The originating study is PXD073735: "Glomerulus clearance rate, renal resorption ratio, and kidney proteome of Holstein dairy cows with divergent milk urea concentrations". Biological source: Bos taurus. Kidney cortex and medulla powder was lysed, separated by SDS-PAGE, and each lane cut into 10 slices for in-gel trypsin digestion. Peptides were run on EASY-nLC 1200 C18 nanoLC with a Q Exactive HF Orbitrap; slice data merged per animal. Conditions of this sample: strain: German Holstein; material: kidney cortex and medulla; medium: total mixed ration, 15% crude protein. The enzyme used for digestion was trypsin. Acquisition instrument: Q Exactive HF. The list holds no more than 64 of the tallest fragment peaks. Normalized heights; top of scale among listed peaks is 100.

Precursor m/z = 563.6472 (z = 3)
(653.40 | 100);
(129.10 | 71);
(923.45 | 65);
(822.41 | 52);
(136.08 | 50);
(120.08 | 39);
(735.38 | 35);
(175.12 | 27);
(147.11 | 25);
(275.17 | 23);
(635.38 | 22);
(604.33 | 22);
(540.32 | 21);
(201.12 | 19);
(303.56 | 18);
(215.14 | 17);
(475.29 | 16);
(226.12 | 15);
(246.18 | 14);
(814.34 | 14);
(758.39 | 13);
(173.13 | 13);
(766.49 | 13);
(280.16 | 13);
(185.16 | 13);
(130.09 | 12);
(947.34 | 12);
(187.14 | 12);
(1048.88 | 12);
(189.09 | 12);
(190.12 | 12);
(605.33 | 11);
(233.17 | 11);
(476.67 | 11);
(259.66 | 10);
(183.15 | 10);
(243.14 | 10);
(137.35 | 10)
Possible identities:
1. NKLPSLITSMETVGAK	secure, 99%
Mods: none | Molecular formula: C73H129N19O24S | Bond coverage: 10 of 15 | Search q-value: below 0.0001 | From protein: Exocyst complex component 7 (EXOC7, A0A3Q1MNT5) | Species: Bos taurus | Observed mass: 1687.920 Da | Order taken from the database: N1-K2, L3-S5, T12-V13, G14-A15
Matched peaks:
(653.40 | 100) b6;
(129.10 | 71) y1-H2O;
(923.45 | 65) y9;
(822.41 | 52) y8;
(136.08 | 50) unassigned;
(120.08 | 39) unassigned;
(735.38 | 35) y7;
(175.12 | 27) unassigned;
(147.11 | 25) y1;
(275.17 | 23) y3;
(635.38 | 22) b6-H2O;
(604.33 | 22) y6;
(540.32 | 21) b5;
(201.12 | 19) y2-NH3;
(303.56 | 18) unassigned;
(215.14 | 17) int IT;
(475.29 | 16) y5;
(226.12 | 15) b2-NH3;
(246.18 | 14) unassigned;
(814.34 | 14) unassigned;
(758.39 | 13) unassigned;
(173.13 | 13) unassigned;
(766.49 | 13) b7;
(280.16 | 13) unassigned;
(185.16 | 13) unassigned;
(130.09 | 12) y1-NH3;
(947.34 | 12) unassigned;
(187.14 | 12) int IT-CO;
(1048.88 | 12) unassigned;
(189.09 | 12) int TS;
(190.12 | 12) unassigned;
(605.33 | 11) unassigned;
(233.17 | 11) unassigned;
(476.67 | 11) unassigned;
(259.66 | 10) unassigned;
(183.15 | 10) unassigned;
(243.14 | 10) b2;
(137.35 | 10) unassigned